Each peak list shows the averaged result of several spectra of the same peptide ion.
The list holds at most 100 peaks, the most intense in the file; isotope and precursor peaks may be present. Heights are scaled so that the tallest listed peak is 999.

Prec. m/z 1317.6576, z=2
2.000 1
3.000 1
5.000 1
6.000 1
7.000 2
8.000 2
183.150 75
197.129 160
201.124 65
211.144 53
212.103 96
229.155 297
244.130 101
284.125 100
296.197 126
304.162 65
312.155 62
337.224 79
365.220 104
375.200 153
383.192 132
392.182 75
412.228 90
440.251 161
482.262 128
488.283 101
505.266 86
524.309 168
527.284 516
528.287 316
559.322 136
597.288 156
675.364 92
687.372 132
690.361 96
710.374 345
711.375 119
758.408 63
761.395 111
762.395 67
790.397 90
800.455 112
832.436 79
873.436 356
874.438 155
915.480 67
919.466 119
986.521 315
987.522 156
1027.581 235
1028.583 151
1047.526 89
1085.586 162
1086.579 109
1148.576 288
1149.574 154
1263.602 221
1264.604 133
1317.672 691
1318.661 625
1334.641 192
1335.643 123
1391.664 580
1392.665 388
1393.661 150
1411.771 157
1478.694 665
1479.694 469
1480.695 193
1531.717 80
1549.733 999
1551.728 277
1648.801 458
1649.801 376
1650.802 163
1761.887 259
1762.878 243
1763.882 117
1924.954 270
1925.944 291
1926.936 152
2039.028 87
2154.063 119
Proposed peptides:
* ADPVVDIYLVASGADTQSAAMALAER (prob. 0.99)
Formula: C113H184N30O40S | Bonds covered: 22 of 25 | Protein match: Histidine--tRNA ligase (hisS, P60906) | Residues: 325-350 | Organism: Escherichia coli | Residues the ladder does not order: A1-P3, E25-R26
Peak assignments: y2 304.162, y3 375.200, y4 488.283, y5 559.322, y6 690.361, y7 761.395, y8 832.436, y9 919.466, y10 1047.526, y11 1148.576, y12 1263.602, y13 1334.641, y14 1391.664, y15 1478.694, y16 1549.733, y17 1648.801, y18 1761.887, y19 1924.954, b3 284.125, b4 383.192, b5 482.262, b6 597.288, b7 710.374, b8 873.436, b9 986.521, b10 1085.586, y16-18 1531.717, p(2+) 1317.672, internal PV 197.129, internal PVV 296.197, internal DPV 312.155, internal DIY 392.182, internal DIYL 505.266, internal PVVDI 524.309, internal PVVDIY 687.372, b7+i 711.375, y7+i 762.395, b8+i 874.438, b9+i 987.522, b10+i 1086.579, y11+i 1149.574, y12+i 1264.604, y13+i 1335.643, y14+i 1392.665, y14+2i 1393.661, y15+i 1479.694, y15+2i 1480.695, y17+i 1649.801, y17+2i 1650.802, y18+i 1762.878, y18+2i 1763.882, y19+i 1925.944, y19+2i 1926.936

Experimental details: Origin (species): Escherichia coli. Method used for fragmentation: HCD.